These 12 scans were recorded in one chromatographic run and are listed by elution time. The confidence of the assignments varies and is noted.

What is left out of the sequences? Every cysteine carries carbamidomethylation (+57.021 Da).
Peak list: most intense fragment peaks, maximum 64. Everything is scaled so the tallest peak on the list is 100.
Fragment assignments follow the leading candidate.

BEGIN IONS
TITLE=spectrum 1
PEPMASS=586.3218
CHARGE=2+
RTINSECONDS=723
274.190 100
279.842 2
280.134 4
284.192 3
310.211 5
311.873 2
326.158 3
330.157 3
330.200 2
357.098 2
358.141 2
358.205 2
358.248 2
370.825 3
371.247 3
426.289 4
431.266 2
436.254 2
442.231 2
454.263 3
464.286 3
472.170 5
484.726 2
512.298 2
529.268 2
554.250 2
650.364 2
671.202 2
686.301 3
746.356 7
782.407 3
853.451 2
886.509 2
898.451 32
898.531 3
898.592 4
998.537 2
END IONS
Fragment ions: 274.190 y2 | 358.141 internal PME | 426.289 b4 | 746.356 y6 | 898.451 b8
Best candidate: VLGRPMEDVR, tentative, 60%

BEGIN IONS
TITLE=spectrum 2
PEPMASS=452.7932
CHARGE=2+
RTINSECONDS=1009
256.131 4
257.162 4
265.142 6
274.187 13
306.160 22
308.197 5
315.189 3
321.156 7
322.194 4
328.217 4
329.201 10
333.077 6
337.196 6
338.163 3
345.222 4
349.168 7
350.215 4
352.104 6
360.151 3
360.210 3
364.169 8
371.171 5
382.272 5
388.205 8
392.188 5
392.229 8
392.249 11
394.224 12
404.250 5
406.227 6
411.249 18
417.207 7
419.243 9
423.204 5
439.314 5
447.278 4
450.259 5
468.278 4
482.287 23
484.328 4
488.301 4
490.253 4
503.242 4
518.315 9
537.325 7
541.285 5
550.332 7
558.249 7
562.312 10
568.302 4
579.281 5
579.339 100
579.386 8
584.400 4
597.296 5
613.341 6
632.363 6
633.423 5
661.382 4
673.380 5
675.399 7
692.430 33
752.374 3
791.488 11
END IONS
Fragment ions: 257.162 y2-NH3 | 274.187 y2 | 306.160 internal PAH | 394.224 y3-NH3 | 411.249 y3 | 419.243 internal LPAH | 482.287 y4 | 562.312 y5-NH3 | 579.339 y5 | 675.399 y6-NH3 | 692.430 y6 | 791.488 y7
Best candidate: IVLPAHVR, firm, 99%

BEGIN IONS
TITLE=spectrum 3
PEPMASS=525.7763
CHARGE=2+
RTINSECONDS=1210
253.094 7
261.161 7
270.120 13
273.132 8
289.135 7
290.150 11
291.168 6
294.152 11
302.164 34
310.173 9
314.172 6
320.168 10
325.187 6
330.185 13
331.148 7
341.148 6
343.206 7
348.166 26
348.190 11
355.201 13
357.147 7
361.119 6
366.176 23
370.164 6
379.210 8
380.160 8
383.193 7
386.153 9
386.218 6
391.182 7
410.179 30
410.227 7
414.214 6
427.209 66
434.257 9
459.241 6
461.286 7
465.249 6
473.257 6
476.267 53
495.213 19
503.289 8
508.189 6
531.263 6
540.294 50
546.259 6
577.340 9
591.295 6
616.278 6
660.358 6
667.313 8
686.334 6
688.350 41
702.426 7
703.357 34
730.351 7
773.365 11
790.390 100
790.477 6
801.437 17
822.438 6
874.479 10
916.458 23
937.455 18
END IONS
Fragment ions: 261.161 b2 | 290.150 y2 | 330.185 b3-H2O | 348.190 b3 | 410.179 y3-NH3 | 414.214 internal YIH | 427.209 y3 | 540.294 y4 | 686.334 y5-NH3 | 703.357 y5 | 773.365 y6-NH3 | 790.390 y6 | 937.455 y7
Best candidate: LFSYIHDR, firm, 99%

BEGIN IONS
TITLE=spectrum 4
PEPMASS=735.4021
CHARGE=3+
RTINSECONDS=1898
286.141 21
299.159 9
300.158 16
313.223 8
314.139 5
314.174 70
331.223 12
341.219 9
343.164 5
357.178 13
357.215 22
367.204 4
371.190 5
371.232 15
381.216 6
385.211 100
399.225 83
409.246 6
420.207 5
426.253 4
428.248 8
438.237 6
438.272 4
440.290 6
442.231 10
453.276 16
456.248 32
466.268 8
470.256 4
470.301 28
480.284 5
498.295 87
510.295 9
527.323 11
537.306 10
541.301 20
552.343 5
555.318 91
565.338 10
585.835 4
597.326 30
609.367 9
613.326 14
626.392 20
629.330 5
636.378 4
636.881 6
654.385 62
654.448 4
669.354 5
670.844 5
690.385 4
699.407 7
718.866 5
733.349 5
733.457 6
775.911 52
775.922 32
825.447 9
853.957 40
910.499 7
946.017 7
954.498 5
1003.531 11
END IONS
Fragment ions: 286.141 internal VDA | 300.158 internal DAL | 314.174 b3 | 331.223 y2 | 341.219 internal ALGV | 357.178 internal DALG | 357.215 a4 | 367.204 b4-H2O | 385.211 b4 | 399.225 internal VDAL | 470.301 a5 | 480.284 b5-H2O | 498.295 b5 | 527.323 a6 | 537.306 b6-H2O | 555.318 b6 | 597.326 y4 | 613.326 y11^2+ | 626.392 a7 | 636.378 b7-H2O | 654.385 b7 | 669.354 y19^3+ | 670.844 y12^2+ | 718.866 y13-NH3^2+ | 775.911 y14^2+ | 825.447 y15^2+ | 853.957 y16^2+ | 910.499 y17^2+ | 946.017 y18^2+ | 1003.531 y19^2+
Best candidate: VVDALGVPIDGKGALSDHERR, firm, 99%

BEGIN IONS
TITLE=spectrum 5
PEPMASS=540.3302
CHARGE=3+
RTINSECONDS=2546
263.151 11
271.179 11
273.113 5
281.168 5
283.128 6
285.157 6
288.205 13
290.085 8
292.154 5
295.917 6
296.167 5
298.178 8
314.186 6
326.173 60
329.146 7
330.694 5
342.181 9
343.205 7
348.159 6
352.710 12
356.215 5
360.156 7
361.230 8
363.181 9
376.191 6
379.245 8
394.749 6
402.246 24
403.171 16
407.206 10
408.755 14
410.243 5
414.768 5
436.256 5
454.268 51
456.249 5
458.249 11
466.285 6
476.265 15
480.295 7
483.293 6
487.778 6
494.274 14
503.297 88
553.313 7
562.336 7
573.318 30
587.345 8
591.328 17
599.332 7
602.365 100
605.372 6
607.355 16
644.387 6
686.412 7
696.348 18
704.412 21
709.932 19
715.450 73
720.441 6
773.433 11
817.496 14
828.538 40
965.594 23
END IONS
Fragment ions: 271.179 y2-NH3 | 288.205 y2 | 298.178 b3 | 326.173 internal PLD | 379.245 internal KHL | 402.246 y3 | 414.768 y7^2+ | 454.268 internal PLDK | 494.274 internal LDKH | 503.297 y4 | 591.328 internal PLDKH | 602.365 y5 | 704.412 internal PLDKHL | 709.932 y12^2+ | 715.450 y6 | 773.433 b7-H2O | 828.538 y7 | 965.594 y8
Best candidate: SLPLDKHLLVTNLR, firm, 99%

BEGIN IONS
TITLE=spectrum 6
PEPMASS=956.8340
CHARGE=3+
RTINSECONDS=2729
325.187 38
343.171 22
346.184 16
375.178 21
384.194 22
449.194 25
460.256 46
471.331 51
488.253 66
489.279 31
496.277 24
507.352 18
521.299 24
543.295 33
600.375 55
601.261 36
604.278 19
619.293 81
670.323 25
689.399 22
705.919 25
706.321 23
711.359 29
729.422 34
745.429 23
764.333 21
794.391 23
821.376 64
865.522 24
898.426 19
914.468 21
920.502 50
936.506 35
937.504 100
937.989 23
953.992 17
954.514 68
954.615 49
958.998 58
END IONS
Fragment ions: 325.187 b3 | 460.256 a4 | 471.331 y4 | 488.253 b4 | 600.375 y5 | 619.293 b5 | 706.321 b6 | 729.422 y6
Best candidate: INPYMSNPCHIELILSEKEEPVKK, good, 90%

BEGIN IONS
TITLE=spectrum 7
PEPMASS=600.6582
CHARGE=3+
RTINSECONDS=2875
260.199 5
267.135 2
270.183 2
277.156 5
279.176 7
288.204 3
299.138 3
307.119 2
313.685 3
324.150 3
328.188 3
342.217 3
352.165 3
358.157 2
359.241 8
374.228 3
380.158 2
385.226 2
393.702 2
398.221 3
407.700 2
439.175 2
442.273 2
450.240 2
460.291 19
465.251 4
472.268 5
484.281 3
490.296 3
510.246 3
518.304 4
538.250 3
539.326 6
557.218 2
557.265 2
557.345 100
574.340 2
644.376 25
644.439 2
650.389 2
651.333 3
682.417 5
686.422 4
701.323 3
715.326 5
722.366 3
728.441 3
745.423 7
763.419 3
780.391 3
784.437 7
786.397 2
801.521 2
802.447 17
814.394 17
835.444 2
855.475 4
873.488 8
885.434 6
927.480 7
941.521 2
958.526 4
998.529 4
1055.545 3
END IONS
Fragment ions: 277.156 b2 | 279.176 y5^2+ | 288.204 y2 | 313.685 y6-H2O^2+ | 324.150 internal WH | 328.188 internal DVL | 342.217 y3-NH3 | 352.165 internal HDV | 359.241 y3 | 407.700 b6^2+ | 439.175 internal WHD | 460.291 y4 | 465.251 internal HDVL | 557.345 y5 | 644.376 y6 | 715.326 b5 | 745.423 y7 | 784.437 y8-H2O | 786.397 a6 | 802.447 y8 | 814.394 b6 | 855.475 y9-H2O | 873.488 y9 | 927.480 b7 | 1055.545 b9
Best candidate: LYWHDVLAGTSPTAIR, firm, 99%

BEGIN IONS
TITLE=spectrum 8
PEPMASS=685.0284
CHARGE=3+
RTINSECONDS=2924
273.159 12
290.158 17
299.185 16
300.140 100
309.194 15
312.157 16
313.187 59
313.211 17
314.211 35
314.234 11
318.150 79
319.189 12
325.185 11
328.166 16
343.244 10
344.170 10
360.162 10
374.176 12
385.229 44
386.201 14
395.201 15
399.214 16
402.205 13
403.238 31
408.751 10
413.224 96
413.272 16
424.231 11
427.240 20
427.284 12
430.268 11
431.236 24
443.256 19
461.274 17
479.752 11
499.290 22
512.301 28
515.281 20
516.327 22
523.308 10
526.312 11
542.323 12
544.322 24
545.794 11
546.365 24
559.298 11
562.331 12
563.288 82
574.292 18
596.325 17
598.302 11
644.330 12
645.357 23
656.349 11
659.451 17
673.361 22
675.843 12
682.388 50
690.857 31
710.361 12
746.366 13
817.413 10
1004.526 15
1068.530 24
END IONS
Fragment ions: 290.158 a3 | 300.140 b3-H2O | 314.211 internal SIL | 318.150 b3 | 395.201 y3 | 403.238 a4 | 413.224 b4-H2O | 431.236 b4 | 443.256 internal SILE | 499.290 y5-CH4SO | 516.327 a5 | 526.312 b5-H2O | 544.322 b5 | 563.288 y5 | 673.361 b6 | 690.857 y12^2+ | 710.361 y6 | 746.366 y13-H2O^2+ | 1004.526 y9-CH4SO | 1068.530 y9
Best candidate: MVSILEPSKPNFFPAM(+15.99)TK, good, 90%

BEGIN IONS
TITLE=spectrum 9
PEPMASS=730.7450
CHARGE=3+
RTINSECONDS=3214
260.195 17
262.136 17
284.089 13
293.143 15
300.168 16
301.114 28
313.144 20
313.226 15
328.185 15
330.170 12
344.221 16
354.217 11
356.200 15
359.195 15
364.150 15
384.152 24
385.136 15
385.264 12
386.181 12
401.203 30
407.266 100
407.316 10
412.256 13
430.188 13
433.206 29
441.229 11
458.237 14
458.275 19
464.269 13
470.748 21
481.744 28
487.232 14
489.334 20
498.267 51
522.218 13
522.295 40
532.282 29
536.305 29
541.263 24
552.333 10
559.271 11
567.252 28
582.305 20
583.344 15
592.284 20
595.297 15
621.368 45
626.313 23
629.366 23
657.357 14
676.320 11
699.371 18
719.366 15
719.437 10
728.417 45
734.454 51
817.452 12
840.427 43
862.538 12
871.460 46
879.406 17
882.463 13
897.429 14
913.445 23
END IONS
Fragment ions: 260.195 y2 | 284.089 b3-NH3 | 301.114 b3 | 328.185 internal IVD | 384.152 b4-H2O | 385.136 b4-NH3 | 407.266 y3 | 522.295 y4 | 621.368 y5 | 626.313 b6-NH3 | 734.454 y6 | 862.538 y7 | 871.460 b8
Best candidate: ANDTIKLDLETNKIVDFIK, good, 90%

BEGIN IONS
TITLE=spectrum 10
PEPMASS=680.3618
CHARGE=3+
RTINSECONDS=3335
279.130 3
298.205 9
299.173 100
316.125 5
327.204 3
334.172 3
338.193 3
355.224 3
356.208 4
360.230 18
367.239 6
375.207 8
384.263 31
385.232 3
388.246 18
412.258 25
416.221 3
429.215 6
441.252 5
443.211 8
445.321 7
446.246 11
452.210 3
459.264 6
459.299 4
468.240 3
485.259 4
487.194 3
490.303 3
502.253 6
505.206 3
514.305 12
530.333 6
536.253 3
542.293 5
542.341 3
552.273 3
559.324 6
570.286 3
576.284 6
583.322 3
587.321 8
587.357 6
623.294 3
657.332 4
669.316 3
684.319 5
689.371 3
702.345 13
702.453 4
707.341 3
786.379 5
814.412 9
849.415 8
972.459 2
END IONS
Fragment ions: 299.173 b3 | 360.230 internal FVI | 375.207 internal NIF | 384.263 a4 | 388.246 y3 | 412.258 b4 | 446.246 internal ANIF | 485.259 y4-H2O | 559.324 b5 | 814.412 y14^2+
Best candidate: LANIFSTEFVIETADGRR, tentative, 60%

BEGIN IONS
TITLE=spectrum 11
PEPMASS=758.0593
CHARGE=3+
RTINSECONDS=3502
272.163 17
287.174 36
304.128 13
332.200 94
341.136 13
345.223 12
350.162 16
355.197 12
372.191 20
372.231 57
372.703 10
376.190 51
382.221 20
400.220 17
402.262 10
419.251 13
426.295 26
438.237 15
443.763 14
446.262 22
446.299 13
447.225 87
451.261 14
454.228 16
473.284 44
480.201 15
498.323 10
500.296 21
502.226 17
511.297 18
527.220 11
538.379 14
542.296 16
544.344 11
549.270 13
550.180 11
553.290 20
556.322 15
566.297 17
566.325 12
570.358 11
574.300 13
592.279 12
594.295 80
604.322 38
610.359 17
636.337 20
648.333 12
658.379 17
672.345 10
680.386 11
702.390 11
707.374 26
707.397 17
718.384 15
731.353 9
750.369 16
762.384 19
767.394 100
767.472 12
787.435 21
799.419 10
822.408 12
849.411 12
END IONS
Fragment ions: 332.200 b3 | 345.223 y3 | 376.190 internal FLD | 400.220 internal DVGK | 447.225 b4 | 473.284 y4 | 566.297 a5 | 594.295 b5 | 604.322 y5 | 707.374 b6 | 750.369 y6-NH3 | 767.394 y6 | 822.408 b7
Best candidate: AFLDFLDQDVGKGVYMQAVR, good, 90%

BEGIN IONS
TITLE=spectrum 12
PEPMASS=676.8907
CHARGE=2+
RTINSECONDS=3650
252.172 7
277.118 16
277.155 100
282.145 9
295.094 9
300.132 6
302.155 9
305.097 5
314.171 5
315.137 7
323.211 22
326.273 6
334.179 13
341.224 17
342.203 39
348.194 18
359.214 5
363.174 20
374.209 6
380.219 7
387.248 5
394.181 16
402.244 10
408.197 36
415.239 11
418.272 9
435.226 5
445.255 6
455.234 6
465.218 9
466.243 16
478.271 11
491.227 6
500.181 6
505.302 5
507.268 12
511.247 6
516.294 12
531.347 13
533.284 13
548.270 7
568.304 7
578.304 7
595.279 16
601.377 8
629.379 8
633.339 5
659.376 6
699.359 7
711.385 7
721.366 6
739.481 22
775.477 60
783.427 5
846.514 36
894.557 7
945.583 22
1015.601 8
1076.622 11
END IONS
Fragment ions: 277.155 b2 | 302.155 internal MVA | 394.181 internal YMV | 408.197 b3 | 415.239 internal VAPF | 418.272 y4 | 465.218 internal YMVA | 507.268 b4 | 578.304 b5 | 775.477 y7 | 846.514 y8 | 945.583 y9 | 1076.622 y10
Best candidate: LYMVAPFLTGLK, firm, 99%

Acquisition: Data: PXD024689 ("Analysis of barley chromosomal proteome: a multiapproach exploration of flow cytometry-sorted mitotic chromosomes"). The sample was obtained from Hordeum vulgare. The protein sample was treated with trypsin for digestion. Recorded on maXis.